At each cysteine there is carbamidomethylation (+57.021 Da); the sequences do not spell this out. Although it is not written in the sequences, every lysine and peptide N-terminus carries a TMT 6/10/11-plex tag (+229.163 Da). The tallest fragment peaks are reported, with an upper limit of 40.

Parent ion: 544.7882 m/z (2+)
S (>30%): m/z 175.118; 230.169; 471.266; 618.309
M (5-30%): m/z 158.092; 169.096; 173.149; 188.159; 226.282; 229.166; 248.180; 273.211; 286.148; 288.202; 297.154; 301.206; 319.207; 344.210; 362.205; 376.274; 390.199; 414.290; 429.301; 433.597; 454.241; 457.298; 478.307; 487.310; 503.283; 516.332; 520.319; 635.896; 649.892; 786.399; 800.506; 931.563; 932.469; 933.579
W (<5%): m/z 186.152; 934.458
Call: CLDPAQR (prob. 0.95)
Mods: only the fixed ones
Chemical formula: C42[13C]4H78N13[15N]O14S
Monoisotopic mass: 1087.5647 Da
Explained intensity: 62%
Backbone bonds with an ion: 5 of 6
Measured neutral mass: 1087.562 Da
Peak identities: 158.092 (y1-NH3) | 169.096 (int(PA)) | 175.118 (y1) | 230.169 (intact tag) | 286.148 (y2-NH3) | 297.154 (int(PAQ)) | 362.205 (a1) | 390.199 (b1) | 454.241 (y4-NH3) | 471.266 (y4) | 503.283 (b2) | 618.309 (b3) | 786.399 (b5)

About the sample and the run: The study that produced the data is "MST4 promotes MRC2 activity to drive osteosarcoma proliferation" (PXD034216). Taxon: Homo sapiens. Experimental condition: strain: SaOS-2; material: osteosarcoma cells; tmt mix: MST4 overexpression and empty vector control, three replicates each. Protease for the digest: trypsin. The peptide ions were fragmented by HCD; the mass spectrometer was Orbitrap Fusion.